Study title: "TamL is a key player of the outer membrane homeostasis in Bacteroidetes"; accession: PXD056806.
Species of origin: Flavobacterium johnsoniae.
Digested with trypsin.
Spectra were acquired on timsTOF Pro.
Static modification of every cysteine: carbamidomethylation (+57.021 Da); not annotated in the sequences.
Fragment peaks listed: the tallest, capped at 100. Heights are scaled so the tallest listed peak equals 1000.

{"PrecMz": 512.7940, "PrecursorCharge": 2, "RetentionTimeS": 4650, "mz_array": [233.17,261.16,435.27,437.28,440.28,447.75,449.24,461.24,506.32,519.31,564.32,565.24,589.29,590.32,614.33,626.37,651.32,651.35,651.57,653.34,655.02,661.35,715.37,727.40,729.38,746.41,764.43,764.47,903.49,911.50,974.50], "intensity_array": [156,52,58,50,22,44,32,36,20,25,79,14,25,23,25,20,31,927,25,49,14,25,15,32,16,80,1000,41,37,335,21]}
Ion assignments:
ion	m/z
y6	764.43
y5	651.35
y7	911.50
a2	233.17
y3	435.27
b2	261.16
b5	590.32
Peptide call: LFISELFR, probability 0.99
PTMs: none
Explained intensity: 77%
Bond coverage: 4 of 7
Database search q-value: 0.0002
Source protein: Uncharacterized protein (SAMN05444388_104105, A0A1M5MAK4)
Residues: 157-164
Protein's organism: Flavobacterium johnsoniae
Precursor neutral mass: 1023.573 Da
Stretches of unproven order: S4-E5, L6-R8